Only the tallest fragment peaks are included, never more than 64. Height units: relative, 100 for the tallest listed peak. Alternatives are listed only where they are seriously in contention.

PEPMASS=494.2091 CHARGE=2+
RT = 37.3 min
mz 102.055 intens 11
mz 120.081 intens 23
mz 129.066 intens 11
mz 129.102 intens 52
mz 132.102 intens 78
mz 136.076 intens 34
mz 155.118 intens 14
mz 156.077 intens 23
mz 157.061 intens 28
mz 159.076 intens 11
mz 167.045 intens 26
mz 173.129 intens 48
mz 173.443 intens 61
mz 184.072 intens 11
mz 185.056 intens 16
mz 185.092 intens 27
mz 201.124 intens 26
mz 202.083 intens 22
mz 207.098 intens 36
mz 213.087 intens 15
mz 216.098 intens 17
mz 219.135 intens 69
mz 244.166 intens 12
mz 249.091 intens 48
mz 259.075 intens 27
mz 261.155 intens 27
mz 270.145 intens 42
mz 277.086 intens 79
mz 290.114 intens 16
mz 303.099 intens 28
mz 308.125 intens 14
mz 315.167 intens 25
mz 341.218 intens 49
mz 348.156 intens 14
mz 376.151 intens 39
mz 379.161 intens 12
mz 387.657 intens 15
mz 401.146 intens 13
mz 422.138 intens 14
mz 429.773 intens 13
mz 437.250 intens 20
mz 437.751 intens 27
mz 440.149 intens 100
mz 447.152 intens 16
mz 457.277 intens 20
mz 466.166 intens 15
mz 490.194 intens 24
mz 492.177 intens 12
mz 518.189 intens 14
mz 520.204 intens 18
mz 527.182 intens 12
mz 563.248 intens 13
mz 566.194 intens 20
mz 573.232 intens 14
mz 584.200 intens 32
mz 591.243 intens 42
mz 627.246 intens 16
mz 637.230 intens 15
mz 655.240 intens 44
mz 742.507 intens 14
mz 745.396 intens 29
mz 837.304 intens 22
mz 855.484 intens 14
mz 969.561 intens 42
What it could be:
* M[Oxidation]EYSGANSI: 99%
Modified residues: oxidation on M1
Calculated mass: 986.4015 Da
Mass error: +2.2 ppm
Share of listed intensity explained: 47%
Bond coverage: 7 of 8
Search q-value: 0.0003
Protein: Bystin (BYSL, Q13895)
Organism: Homo sapiens
Residues whose order the peaks leave open: M1-E2
Matched peaks: 440.15 (b3); 277.09 (b2); 132.10 (y1); 219.14 (y2); 249.09 (a2); 655.24 (b6); 591.24 (b6-CH4SO); 376.15 (b3-CH4SO); 136.08 (Imm-Y); 584.20 (b5); 259.08 (b2-H2O); 201.12 (y2-H2O); 315.17 (y3-H2O); 566.19 (b5-H2O); 520.20 (b5-CH4SO); 216.10 (SGA internal); 627.25 (a6); 290.11 (YSG-H2O internal); 637.23 (b6-H2O); 213.09 (b2-CH4SO); 422.14 (b3-H2O); 308.13 (YSG internal); 527.18 (b4); 379.16 (YSGA internal); 102.06 (Imm-E)

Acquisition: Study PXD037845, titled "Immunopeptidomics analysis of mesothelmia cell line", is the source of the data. Sampled organism(s): Homo sapiens. Prep note: protease digestion skipped. Run on Orbitrap Fusion.